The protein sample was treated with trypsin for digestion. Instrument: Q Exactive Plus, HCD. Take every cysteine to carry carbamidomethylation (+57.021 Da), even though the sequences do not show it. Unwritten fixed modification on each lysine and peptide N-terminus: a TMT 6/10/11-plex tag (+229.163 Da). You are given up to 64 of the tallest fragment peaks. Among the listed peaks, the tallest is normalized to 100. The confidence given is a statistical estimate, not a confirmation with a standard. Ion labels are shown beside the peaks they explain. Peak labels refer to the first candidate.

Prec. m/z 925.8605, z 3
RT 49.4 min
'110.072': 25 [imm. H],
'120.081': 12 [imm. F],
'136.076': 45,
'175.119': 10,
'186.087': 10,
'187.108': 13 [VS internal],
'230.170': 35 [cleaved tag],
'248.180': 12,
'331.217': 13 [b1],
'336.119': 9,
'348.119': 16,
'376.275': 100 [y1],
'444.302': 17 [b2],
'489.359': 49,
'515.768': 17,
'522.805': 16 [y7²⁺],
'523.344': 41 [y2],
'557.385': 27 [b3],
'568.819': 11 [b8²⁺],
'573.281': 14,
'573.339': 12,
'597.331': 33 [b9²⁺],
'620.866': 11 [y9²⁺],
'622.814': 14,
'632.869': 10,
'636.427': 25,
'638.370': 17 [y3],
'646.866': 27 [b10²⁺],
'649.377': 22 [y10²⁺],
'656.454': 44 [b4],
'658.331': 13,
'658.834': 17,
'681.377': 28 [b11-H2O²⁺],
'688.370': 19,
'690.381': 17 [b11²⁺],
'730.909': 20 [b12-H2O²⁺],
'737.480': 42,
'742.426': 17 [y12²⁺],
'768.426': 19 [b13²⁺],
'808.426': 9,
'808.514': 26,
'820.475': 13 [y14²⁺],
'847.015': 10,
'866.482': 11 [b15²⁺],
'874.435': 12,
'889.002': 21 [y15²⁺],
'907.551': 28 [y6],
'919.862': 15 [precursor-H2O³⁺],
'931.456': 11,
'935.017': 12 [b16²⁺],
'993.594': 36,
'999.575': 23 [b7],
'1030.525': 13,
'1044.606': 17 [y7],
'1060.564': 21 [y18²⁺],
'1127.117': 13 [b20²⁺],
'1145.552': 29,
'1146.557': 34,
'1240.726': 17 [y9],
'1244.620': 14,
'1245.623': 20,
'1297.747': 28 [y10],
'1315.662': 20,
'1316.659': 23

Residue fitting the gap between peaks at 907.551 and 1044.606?
gap=137.055; residue=histidine (H); residue mass=137.059

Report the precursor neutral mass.
Neutral mass = 3 × (m/z − 1.00728) = 2774.560 Da.

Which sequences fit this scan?
* TIIVPMDHGVSVGPVHGLVDFK, 99%

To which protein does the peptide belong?
2-amino-3,7-dideoxy-D-threo-hept-6-ulosonate synthase (DQK91_05055, A0A6P1ZNY8), residues 20 to 41.

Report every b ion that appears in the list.
b1, b2, b3, b4, b7, b8, b9, b10, b11, b13, b15, b16 and b20.

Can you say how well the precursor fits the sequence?
m/z calculated: 925.8592. Resulting error: +1.4 ppm.